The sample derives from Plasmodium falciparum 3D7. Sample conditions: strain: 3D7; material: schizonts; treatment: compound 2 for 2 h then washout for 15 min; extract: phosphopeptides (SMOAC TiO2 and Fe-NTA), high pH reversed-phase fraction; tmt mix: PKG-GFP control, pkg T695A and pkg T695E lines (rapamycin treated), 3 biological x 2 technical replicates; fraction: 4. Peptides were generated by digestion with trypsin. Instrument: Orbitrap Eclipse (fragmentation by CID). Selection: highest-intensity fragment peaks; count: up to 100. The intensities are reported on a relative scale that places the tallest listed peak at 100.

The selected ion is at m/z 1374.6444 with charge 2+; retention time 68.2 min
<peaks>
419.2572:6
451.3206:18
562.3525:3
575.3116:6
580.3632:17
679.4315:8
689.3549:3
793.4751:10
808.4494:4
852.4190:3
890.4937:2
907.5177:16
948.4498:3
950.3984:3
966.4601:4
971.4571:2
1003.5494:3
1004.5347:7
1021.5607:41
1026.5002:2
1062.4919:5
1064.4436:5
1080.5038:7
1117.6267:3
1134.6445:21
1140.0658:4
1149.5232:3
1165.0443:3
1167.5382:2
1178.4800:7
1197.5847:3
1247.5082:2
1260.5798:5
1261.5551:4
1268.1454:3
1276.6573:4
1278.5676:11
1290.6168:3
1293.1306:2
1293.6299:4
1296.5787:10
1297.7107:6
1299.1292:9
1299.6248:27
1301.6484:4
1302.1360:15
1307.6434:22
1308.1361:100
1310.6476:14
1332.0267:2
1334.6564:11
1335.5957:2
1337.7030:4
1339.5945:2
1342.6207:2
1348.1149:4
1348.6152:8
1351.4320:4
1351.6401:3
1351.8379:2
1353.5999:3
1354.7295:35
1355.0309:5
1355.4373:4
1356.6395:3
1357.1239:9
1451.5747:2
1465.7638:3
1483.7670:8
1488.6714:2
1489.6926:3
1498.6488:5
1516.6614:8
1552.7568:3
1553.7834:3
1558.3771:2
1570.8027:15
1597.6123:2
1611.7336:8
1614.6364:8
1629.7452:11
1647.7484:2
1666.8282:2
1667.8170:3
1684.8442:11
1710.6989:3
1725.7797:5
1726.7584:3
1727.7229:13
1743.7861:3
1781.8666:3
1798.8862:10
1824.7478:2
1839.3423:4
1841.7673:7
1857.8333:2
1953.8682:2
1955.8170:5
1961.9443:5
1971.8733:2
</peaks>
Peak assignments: b(1) 419.26 | y(1) 451.32 | y(2)-H2O 562.35 | b(3)-H3PO4 575.31 | y(2) 580.36 | y(3) 679.43 | b(4)-H3PO4 689.35 | y(4) 793.48 | b(5)-H3PO4 852.42 | y(5)-NH3 890.49 | y(5) 907.52 | b(5) 950.40 | b(6)-H3PO4 966.46 | y(6)-H2O 1003.55 | y(6)-NH3 1004.53 | y(6) 1021.56 | b(6) 1064.44 | b(7)-H3PO4 1080.50 | y(7)-NH3 1117.63 | y(7) 1134.64 | b(8)-H3PO4 1167.54 | b(7) 1178.48 | b(8)-H2O 1247.51 | b(9)-H3PO4 1296.58 | y(8) 1297.71 | y(9)-NH3 1337.70 | b(10)-H3PO4 1353.60 | y(9) 1354.73 | b(10) 1451.57 | y(10)-H2O 1465.76 | y(10) 1483.77 | b(11)-H3PO4 1516.66 | y(11)-NH3 1553.78 | y(11) 1570.80 | b(11)-NH3 1597.61 | b(11) 1614.64 | b(12)-H3PO4 1629.75 | y(12)-H2O 1666.83 | y(12)-NH3 1667.82 | y(12) 1684.84 | b(12)-NH3 1710.70 | b(12) 1727.72 | b(13)-H3PO4 1743.79 | y(13)-NH3 1781.87 | y(13) 1798.89 | b(13)-NH3 1824.75 | b(13) 1841.77 | b(14)-H3PO4 1857.83 | b(14) 1955.82 | y(14) 1961.94 | b(15)-H3PO4 1971.87
Proposed peptide: (+304.21)-NSS(+79.97)NYNNSEGYINNNVEK(+304.21), probability 65% or (+304.21)-NS(+79.97)SNYNNSEGYINNNVEK(+304.21), probability 35%
Organism: Plasmodium falciparum